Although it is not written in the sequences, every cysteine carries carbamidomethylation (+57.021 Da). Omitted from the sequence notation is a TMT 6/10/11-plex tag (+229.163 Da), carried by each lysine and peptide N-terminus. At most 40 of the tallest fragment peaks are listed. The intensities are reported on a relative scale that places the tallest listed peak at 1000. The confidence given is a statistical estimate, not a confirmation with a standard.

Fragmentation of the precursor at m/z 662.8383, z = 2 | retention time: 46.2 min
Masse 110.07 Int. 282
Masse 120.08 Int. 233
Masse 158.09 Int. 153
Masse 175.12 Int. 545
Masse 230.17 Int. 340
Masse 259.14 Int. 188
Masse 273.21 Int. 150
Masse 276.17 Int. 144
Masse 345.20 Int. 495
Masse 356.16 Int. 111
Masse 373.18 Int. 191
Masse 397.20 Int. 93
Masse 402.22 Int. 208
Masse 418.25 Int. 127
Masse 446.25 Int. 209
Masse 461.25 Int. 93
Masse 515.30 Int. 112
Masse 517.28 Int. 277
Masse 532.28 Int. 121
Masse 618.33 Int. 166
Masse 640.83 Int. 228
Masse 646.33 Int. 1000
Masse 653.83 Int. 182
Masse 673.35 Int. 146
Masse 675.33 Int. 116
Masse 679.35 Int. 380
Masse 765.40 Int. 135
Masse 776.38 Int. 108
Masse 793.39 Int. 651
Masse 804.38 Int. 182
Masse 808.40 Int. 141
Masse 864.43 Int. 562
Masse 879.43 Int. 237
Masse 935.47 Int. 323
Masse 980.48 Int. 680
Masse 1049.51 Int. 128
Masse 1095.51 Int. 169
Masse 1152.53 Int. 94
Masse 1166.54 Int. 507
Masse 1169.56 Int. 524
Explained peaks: 175.12 [y1] | 276.17 [y2] | 461.25 [y4] | 532.28 [y5] | 679.35 [y6] | 808.40 [y7] | 879.43 [y8] | 980.48 [y9] | 345.20 [b1] | 446.25 [b2] | 517.28 [b3] | 646.33 [b4] | 793.39 [b5] | 864.43 [b6] | 935.47 [b7] | 1049.51 [b8] | 158.09 [y1-NH3] | 259.14 [y2-NH3] | 373.18 [y3-NH3] | 418.25 [a2] | 618.33 [a4] | 765.40 [a5] | 653.83 [parent-H2O++] | 120.08 [immonium F] | 230.17 [tag ion]
Interpretation: DTAEFAANTR
Estimated confidence: 0.99
Molecular formula: C53[13C]4H90N15[15N]O20
Precursor mass error: -0.1 ppm
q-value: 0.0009
Taxon: Homo sapiens
Probable second peptide in the scan: GDLCEHEENPCQLR (3+), giving 402.22 [b2] | 515.30 [b3] | 673.35 [y5] | 675.33 [b4] | 804.38 [b5]

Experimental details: Organism(s): Homo sapiens. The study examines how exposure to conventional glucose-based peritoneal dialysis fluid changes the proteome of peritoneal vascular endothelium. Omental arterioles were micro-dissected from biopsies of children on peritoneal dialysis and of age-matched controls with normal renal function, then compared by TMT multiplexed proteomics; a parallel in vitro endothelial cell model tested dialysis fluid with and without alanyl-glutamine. The protein sample was treated with trypsin for digestion. The measurements used Q Exactive as the mass spectrometer and HCD for fragmentation.